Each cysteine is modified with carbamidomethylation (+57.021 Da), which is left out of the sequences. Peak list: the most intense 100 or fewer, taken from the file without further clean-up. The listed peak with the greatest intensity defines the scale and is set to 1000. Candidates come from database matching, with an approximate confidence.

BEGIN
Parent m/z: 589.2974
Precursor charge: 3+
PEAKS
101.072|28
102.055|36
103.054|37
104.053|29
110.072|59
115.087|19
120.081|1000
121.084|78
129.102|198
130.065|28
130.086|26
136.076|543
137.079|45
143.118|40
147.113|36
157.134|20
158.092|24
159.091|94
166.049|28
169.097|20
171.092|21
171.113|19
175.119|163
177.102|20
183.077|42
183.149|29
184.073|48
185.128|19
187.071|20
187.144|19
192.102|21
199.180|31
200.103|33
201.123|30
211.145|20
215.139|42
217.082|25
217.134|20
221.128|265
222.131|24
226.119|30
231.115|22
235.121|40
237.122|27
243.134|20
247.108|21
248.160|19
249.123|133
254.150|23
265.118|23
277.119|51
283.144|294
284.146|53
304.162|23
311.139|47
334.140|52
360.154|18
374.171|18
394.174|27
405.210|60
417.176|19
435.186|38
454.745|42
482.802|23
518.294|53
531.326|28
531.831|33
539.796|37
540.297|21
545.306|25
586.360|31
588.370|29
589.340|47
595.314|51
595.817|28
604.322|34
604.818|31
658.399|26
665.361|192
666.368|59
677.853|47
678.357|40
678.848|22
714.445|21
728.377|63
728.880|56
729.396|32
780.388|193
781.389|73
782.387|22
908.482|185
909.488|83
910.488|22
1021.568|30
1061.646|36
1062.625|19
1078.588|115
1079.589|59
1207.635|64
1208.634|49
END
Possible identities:
1. FYTFEGIKDFLTER, 99%
Modifications: none | Error: -1.1 ppm | Matched intensity: 76% | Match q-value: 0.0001 | Neutral mass: 1764.870 Da
Annotation:
120.081 immonium F
136.076 immonium Y
283.144 a2
221.128 internal TF-CO
780.388 y6
665.361 y5
908.482 y7
175.119 y1
249.123 internal TF
1078.588 y9
909.488 y7 isotope
121.084 immonium F isotope
781.389 y6 isotope
1207.635 y10
728.377 y12²⁺
405.210 y3
1079.589 y9 isotope
666.368 y5 isotope
728.880 y12²⁺ isotope
284.146 a2 isotope
518.294 y4
334.140 internal FEG
277.119 internal FE
595.314 y10-H2O²⁺
1208.634 y10 isotope
311.139 b2
677.853 y11²⁺
137.079 immonium Y isotope
454.745 y7²⁺
215.139 internal LT
143.118 internal GI-CO
678.357 y11²⁺ isotope
435.186 internal TFEG
539.796 y9²⁺
102.055 immonium E
604.322 y10²⁺
604.818 y10²⁺ isotope
1021.568 y8
595.817 y10-H2O²⁺ isotope
237.122 internal YT-CO
394.174 b3-H2O
158.092 y1-NH3
222.131 internal TF-CO isotope
304.162 y2
265.118 internal YT
782.387 y6 2nd isotope
231.115 internal TF-H2O
910.488 y7 2nd isotope
247.108 internal YT-H2O
540.297 y9²⁺ isotope
187.071 internal EG
187.144 internal LT-CO
171.113 internal GI

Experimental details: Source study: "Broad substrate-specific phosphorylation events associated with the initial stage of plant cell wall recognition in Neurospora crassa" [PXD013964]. The sample derives from Neurospora crassa. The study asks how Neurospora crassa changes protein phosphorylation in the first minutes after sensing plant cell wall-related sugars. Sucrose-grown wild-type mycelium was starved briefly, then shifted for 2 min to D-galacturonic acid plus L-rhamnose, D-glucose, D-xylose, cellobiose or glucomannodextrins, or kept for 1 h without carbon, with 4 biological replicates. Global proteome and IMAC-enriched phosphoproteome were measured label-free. Sample details: strain: FGSC 2489; genotype: wild type; medium: Vogel's salts, pre-grown on 2% sucrose; treatment: glucomannodextrins; dose: 2 mM; time: 2 minute. Digestion enzyme: trypsin. Spectra from Q Exactive.